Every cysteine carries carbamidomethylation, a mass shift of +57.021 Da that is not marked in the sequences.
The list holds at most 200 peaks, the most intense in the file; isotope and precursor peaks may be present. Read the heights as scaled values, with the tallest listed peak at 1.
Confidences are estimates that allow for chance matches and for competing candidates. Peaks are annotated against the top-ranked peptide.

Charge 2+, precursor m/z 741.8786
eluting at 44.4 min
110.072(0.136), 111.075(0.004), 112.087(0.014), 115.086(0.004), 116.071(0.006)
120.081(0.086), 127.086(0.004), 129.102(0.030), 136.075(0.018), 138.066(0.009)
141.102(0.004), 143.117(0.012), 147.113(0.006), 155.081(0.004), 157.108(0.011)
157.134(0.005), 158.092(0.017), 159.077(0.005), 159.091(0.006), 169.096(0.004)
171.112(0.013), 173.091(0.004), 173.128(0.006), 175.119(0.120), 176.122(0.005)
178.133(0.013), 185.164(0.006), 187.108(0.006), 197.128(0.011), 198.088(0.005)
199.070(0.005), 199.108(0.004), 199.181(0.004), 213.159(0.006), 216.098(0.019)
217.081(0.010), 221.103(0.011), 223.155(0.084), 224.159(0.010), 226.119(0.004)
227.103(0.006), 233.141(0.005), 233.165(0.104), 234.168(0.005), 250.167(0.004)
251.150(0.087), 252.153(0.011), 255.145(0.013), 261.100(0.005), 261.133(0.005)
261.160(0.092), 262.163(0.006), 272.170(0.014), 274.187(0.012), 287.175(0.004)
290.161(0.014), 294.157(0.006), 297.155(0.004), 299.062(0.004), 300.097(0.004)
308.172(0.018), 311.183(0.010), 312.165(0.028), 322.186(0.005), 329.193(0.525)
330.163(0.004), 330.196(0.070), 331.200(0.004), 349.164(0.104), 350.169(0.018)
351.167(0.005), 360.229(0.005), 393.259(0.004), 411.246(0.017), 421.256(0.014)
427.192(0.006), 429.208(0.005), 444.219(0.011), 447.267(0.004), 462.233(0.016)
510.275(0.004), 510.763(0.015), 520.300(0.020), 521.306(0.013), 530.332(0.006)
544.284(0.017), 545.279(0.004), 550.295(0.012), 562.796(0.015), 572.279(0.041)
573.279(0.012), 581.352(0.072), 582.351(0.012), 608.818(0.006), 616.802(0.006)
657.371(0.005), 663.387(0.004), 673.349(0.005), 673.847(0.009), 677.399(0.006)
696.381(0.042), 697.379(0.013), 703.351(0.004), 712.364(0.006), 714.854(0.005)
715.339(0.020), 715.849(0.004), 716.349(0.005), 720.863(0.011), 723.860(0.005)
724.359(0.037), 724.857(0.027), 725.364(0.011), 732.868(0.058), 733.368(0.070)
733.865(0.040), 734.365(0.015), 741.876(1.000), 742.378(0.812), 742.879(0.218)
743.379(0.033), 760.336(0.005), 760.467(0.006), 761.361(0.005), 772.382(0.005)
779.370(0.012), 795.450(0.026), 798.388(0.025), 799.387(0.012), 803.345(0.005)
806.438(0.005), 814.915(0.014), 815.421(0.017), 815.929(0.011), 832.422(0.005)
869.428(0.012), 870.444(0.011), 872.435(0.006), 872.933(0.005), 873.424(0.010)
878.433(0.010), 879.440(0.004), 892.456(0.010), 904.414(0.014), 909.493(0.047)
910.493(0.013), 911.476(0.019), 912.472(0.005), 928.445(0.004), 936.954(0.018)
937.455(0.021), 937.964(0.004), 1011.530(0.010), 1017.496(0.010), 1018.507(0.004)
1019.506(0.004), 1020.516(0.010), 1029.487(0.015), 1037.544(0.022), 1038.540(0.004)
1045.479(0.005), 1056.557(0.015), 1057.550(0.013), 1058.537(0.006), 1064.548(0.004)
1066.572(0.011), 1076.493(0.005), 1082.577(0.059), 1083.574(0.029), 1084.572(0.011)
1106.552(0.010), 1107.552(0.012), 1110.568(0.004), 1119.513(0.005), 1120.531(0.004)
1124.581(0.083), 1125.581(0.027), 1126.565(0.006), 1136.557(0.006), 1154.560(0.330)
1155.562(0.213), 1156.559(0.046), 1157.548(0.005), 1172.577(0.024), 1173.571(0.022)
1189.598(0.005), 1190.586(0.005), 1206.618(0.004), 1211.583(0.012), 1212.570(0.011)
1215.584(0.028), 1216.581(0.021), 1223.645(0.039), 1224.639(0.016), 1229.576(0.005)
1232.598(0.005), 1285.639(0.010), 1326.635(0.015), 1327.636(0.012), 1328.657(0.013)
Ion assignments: imm(H) = 110.07, imm(H) isotope = 111.08, imm(R-NH3) = 112.09, GP-CO internal = 127.09, PA-CO internal = 141.10, LG-CO internal = 143.12, GP internal = 155.08, y1-H2O = 157.11, y1-NH3 = 158.09, imm(W) = 159.09, PA internal = 169.10, LG internal = 171.11, y1 = 175.12, y1 isotope = 176.12, a2 = 223.16, a2 isotope = 224.16, b2-H2O = 233.14, b2 = 251.15, b2 isotope = 252.15, y2-NH3 = 255.15, y2 = 272.17, b3-H2O = 290.16, b3 = 308.17, y3-H2O = 311.18, y3-NH3 = 312.17, y3 = 329.19, y3 isotope = 330.20, y3 2nd isotope = 331.20, a4 = 393.26, b4 = 421.26, y4-NH3 = 427.19, y4 = 444.22, a5 = 544.28, b5 = 572.28, b5 isotope = 573.28, y11 2+ = 616.80, y12 2+ = 673.35, prec-H2O 2+ = 732.87, prec-NH3 2+ = 733.37, prec-NH3 2+ isotope = 733.87, prec-NH3 2+ 2nd isotope = 734.37, prec 2+ = 741.88, prec 2+ isotope = 742.38, prec 2+ 2nd isotope = 742.88, prec 2+ 3rd isotope = 743.38, y7 = 798.39, y7 isotope = 799.39, y8 = 911.48, y8 isotope = 912.47, y9-NH3 = 1045.48, a10 = 1126.57, b10-H2O = 1136.56, b10 = 1154.56, b10 isotope = 1155.56, b10 2nd isotope = 1156.56, b11 = 1211.58, y11-NH3 = 1215.58, y11-NH3 isotope = 1216.58, y11 = 1232.60, y12-NH3 = 1328.66
Sequences that fit:
1. HLGLEIPAWDGPR with a sodium ion in place of a proton (+21.982 Da); the site is not settled, 0.90
From protein: NAD-dependent protein deacylase sirtuin-6 (SIRT6, Q8N6T7) | Residues: 268-280 | Taxon: Homo sapiens | Measured neutral mass: 1481.743 Da

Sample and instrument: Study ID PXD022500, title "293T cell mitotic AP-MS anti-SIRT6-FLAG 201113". Taxon: Homo sapiens. Sample conditions: strain: HEK293T; material: cells; treatment: paclitaxel (mitotic arrest); time: mitosis; medium: DMEM with 10% fetal bovine serum; extract: anti-FLAG immunoprecipitation, in-gel digest. The peptides result from digestion with trypsin. Acquired on Q Exactive HF with HCD.